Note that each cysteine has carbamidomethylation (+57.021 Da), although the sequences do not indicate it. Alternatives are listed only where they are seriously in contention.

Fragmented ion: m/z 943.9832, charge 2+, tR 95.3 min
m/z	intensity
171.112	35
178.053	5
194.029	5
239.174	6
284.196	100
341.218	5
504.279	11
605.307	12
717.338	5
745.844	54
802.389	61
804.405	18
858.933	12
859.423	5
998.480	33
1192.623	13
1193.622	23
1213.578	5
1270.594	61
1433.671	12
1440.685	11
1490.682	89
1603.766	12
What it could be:
1. VAIIGYGSQGHAQACNLK | 0.99
Mods: only the fixed ones; Calculated mass: 1885.9469 Da; Precursor mass error: +2.6 ppm; Explained intensity: 86%; Bonds covered: 9 of 17; Observed mass: 1885.952 Da; Residues the ladder does not order: V1-A2, S8-Q9, G10-H11, A12-Q13, A14-K18
Peak identities: {"b2": 171.112, "b3": 284.196, "y5": 605.307, "y13 2+": 717.338, "y14 2+": 745.844, "y15 2+": 802.389, "y7": 804.405, "y16 2+": 858.933, "y9": 998.480, "y11": 1213.578, "y12": 1270.594, "y13": 1433.671, "y14": 1490.682, "y15": 1603.766}

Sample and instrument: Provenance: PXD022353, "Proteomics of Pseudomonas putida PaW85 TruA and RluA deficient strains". The sample is from Pseudomonas putida KT2440. Experimental condition: strain: PaW85 (KT2440 isogenic); material: whole cells; genotype: wild type; medium: M9 glucose + casamino acids; time: mid-log phase. The digestion used trypsin. Measurements were performed with LTQ Orbitrap XL as the instrument.